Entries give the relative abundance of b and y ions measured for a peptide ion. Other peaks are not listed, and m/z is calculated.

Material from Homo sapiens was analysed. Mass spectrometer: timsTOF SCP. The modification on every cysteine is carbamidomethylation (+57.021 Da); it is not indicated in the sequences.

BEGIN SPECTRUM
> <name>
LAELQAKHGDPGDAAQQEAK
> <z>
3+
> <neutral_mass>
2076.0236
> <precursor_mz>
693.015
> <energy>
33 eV
314.171   32 [b3] / 427.255   20 [b4] / 459.220   28 [y9^2+] / 745.384   3 [y7] / 825.895   100 [y16^2+] / 882.437   37 [y17^2+] / 917.432   44 [y9] / 965.966   58 [b19^2+] /
982.477   36 [y19^2+]
END SPECTRUM

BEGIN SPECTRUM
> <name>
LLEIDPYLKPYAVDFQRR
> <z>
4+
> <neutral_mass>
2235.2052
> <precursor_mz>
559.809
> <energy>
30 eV
527.775   64 [y8^2+] / 576.301   66 [y9^2+] / 606.347   63 [y4] / 640.349   100 [y10^2+] / 673.374   22 [b11^2+] / 696.891   71 [y11^2+] / 778.423   59 [y12^2+] / 826.949   56 [y13^2+] /
884.462   36 [y14^2+]
END SPECTRUM

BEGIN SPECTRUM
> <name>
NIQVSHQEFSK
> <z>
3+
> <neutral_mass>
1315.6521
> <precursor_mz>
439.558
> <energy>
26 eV
234.145   42 [y2] / 356.193   37 [b3] / 381.213   12 [y3] / 388.190   100 [y6^2+] / 431.706   83 [y7^2+] / 481.241   36 [y8^2+] / 510.256   25 [y4] / 542.265   42 [b9^2+] /
545.270   36 [y9^2+] / 638.314   65 [y5] / 775.373   46 [y6] / 862.405   54 [y7] / 936.453   55 [b8]
END SPECTRUM

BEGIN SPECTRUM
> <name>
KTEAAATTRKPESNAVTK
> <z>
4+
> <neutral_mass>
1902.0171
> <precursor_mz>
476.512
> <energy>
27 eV
248.160   81 [y2] / 347.229   35 [y3] / 374.695   60 [y7^2+] / 418.266   42 [y4] / 430.230   32 [b4] / 487.269   49 [y9^2+] / 501.267   32 [b5] / 529.801   21 [b10^2+] /
532.309   4 [y5] / 572.304   38 [b6] / 615.844   28 [y11^2+] / 619.341   20 [y6] / 666.367   4 [y12^2+] / 686.365   50 [b13^2+] / 701.886   38 [y13^2+] / 737.405   58 [y14^2+] /
743.386   31 [b14^2+] / 748.384   40 [y7] / 772.923   100 [y15^2+] / 778.905   38 [b15^2+] / 837.444   36 [y16^2+] / 845.436   29 [y8] / 930.500   19 [b9]
END SPECTRUM

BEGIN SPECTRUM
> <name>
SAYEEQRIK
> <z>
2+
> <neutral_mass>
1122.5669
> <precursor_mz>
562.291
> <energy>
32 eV
322.140   45 [b3] / 416.298   100 [y3] / 451.182   41 [b4] / 544.357   99 [y4] / 673.399   52 [y5] / 708.284   25 [b6] / 802.442   93 [y6] / 864.385   14 [b7] /
965.505   30 [y7]
END SPECTRUM